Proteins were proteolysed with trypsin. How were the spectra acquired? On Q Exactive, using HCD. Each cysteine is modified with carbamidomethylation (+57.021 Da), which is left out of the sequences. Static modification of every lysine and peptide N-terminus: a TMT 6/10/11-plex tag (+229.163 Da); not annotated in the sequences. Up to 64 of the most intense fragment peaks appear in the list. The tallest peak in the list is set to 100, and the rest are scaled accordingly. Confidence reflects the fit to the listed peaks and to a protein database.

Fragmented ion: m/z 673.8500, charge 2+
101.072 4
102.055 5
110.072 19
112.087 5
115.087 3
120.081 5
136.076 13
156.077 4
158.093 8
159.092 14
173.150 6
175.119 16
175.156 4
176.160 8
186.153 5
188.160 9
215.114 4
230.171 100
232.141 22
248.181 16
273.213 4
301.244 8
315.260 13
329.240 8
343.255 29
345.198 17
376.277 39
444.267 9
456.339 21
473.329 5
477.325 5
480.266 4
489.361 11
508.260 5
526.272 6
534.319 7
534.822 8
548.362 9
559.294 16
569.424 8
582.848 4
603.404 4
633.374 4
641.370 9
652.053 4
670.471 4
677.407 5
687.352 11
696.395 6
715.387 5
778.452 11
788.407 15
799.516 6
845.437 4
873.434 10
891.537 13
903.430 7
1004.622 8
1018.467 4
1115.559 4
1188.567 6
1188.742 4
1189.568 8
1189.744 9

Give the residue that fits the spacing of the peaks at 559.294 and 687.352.
Peak-to-peak difference 128.058; matches glutamine (Q), residue mass 128.059.

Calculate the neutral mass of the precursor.
By the relation M = (m/z − 1.00728) × 2, M is 1345.685 Da.

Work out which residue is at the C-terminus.
That is arginine (R).

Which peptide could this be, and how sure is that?
VDDQWLEGR, very strong, 99%

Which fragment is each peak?
imm. Q 101.072
imm. E 102.055
imm. R-NH3 112.087
y(1)-NH3 158.093
imm. W 159.092
y(1) 175.119
y(2)-NH3 215.114
whole tag 230.171
y(2) 232.141
a(1) 301.244
b(1) 329.240
b(2) 444.267
b(3) 559.294
b(4) 687.352
y(6) 788.407
a(5) 845.437
b(5) 873.434
y(7) 903.430
y(8) 1018.467
b(7) 1115.559
Further peaks fit a co-eluting peptide: LILTEATK (2+, m/z 673.94): y(1) 376.277, b(2) 456.339, y(2) 477.325, y(3) 548.362, b(3) 569.424, b(4) 670.471, y(4) 677.407, y(5) 778.452, b(5) 799.516, y(6) 891.537, y(7) 1004.622